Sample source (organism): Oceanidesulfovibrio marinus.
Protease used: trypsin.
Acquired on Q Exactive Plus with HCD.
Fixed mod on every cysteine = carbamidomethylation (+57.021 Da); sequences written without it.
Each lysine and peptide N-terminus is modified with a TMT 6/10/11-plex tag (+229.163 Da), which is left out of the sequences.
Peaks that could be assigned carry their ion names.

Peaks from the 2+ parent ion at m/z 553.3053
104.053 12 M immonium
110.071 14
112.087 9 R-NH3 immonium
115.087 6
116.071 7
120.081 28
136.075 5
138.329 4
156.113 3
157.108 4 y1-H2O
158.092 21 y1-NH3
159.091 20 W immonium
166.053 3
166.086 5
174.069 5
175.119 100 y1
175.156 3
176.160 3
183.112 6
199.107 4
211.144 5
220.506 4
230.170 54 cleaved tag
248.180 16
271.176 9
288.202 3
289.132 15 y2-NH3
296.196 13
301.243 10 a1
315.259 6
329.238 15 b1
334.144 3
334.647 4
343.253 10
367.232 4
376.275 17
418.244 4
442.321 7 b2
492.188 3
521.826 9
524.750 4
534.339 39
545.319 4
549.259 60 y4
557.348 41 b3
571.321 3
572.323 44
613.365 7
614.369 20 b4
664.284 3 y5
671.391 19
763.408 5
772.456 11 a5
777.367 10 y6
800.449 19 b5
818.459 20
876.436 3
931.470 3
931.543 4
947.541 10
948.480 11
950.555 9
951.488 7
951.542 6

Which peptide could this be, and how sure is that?
VLDGWMR
Reliability: very high, 99%
Competing matches: n/a
Likely also present: LNDVFLR, charge 2, m/z 553.33; its peaks: 288.202 [y2], 534.339 [y4], 572.323 [b3], 671.391 [b4], 763.408 [y6], 818.459 [b5], 931.543 [b6]